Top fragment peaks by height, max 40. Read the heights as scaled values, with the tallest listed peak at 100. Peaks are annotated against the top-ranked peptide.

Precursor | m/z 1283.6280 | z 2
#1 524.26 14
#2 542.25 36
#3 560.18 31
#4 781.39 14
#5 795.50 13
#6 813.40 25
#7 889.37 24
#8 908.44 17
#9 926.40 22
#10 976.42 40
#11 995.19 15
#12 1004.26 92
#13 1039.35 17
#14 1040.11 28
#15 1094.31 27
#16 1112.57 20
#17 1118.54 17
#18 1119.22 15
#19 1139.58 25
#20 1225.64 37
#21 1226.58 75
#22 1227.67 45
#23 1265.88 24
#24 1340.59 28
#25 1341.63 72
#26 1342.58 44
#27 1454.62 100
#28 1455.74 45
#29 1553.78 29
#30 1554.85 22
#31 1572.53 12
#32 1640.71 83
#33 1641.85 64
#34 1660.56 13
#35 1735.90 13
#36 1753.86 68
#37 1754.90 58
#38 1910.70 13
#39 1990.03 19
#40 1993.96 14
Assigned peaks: b7-H2O (542.25); b7 (560.18); b10 (813.40); y8 (889.37); b11-H2O (908.44); b11 (926.40); y9 (976.42); y19-H2O^2 (995.19); y19^2 (1004.26); y20^2 (1039.35); b13 (1112.57); y22^2 (1118.54); y10 (1139.58); b14 (1225.64); y11 (1226.58); y11+i (1227.67); b15 (1340.59); y12 (1341.63); y12+i (1342.58); y13 (1454.62); y13+i (1455.74); y14 (1553.78); y14+i (1554.85); y15 (1640.71); y15+i (1641.85); y16-H2O (1735.90); y16 (1753.86); y16+i (1754.90); y19-NH3 (1990.03)
Proposed peptides:
1. SGADSAAPGVLSVLDSYSGEELNSLK (good, 90%)
Elemental formula: C109H176N28O43
Calculated mass: 2565.2446 Da
Mass error: -1.2 ppm
Intensity explained: 86%
Bonds covered: 12 of 25
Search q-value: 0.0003
Order not fixed by the main ion series: S1-D4, S5-A6, P8-V10, G19-K26

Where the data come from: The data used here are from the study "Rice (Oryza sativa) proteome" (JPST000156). The sample was sourced from Oryza sativa. Recorded for this sample: material: undifferentiated cultured cells; extract: tryptic digest. Proteins were subjected to digestion with trypsin. Source instrument: LTQ Orbitrap. Fragment tolerance: 0.5 m/z.